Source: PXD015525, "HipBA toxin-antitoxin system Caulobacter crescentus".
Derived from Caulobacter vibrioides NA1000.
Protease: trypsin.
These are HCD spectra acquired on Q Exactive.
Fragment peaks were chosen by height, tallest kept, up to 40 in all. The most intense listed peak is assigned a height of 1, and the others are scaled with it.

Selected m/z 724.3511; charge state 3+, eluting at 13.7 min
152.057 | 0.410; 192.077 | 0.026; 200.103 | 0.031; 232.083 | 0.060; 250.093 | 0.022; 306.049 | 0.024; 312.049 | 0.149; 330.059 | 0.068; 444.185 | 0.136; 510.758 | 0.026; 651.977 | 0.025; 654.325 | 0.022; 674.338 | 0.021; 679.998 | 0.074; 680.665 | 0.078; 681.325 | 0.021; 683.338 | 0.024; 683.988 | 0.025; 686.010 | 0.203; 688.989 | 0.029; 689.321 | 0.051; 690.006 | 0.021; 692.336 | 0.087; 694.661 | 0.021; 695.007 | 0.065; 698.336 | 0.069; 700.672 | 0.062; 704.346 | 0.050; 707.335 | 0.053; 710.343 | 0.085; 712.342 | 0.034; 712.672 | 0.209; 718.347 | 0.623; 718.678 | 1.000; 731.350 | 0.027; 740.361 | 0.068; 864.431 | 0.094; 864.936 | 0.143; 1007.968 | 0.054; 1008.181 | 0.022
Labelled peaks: 692.336 [y7] | 864.431 [y15^2] | 686.010 [y18^3] | 444.185 [b4] | 740.361 [b12^2] | 200.103 [y2-H2O] | 674.338 [b11-NH3^2] | 731.350 [b12-H2O^2] | 718.347 [prec-H2O^3] | 718.678 [prec-NH3^3] | 864.936 [y15^2 13C]
Candidate: DRGDRPERPREDFGAQAQA
Match confidence: weak
Measured neutral mass: 2170.031 Da